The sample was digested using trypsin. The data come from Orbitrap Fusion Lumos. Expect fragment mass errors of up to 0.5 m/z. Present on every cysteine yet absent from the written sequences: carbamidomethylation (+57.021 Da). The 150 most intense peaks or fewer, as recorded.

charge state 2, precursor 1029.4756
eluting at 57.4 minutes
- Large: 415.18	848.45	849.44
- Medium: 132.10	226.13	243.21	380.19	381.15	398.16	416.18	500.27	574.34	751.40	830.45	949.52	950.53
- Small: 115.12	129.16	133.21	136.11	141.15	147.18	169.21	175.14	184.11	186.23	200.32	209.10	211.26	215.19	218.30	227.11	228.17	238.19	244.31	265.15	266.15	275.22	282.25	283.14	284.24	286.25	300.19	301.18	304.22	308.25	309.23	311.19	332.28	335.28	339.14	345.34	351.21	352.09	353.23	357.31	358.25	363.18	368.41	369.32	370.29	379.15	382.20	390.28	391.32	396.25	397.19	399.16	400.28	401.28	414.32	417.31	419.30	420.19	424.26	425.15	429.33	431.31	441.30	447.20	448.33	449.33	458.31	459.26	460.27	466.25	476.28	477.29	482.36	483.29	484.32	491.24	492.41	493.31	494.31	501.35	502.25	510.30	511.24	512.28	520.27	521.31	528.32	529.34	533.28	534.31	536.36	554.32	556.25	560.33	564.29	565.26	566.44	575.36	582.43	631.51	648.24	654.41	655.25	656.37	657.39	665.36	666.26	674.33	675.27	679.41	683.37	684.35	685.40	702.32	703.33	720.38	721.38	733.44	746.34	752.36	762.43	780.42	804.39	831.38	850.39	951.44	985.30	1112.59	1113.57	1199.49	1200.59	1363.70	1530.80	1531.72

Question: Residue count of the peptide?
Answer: It contains 19 residues.

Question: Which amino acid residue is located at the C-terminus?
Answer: K, that is, lysine.

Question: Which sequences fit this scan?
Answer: {"NQGDLPAYSYTPPYTDGAK": 0.99}

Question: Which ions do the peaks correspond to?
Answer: y1-H2O+ at 129.16, immonium Y at 136.11, y1+ at 147.18, a2+ at 215.19, y2+ at 218.30, b2-NH3+ at 226.13, b2+ at 243.21, y3+ at 275.22, b3-NH3+ at 283.14, b3+ at 300.19, y4+ at 390.28, b4-H2O+ at 397.19, b4-NH3+ at 398.16, b4-NH3+ iso1 at 399.16, b4+ at 415.18, b4+ iso1 at 416.18, y5+ at 491.24, y5+ iso1 at 492.41, a5+ at 500.27, b5-H2O+ at 510.30, b5-NH3+ at 511.24, b5-NH3+ iso1 at 512.28, b5+ at 528.32, b5+ iso1 at 529.34, y6+ at 654.41, b7-NH3+ at 679.41, y7-H2O+ at 733.44, y7+ at 751.40, y7+ iso1 at 752.36, y8-H2O+ at 830.45, y8+ at 848.45, y8+ iso1 at 849.44, y9+ at 949.52, y9+ iso1 at 950.53, y10+ at 1112.59, y11+ at 1199.49, y14+ at 1530.80

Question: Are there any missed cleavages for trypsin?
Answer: No site was missed.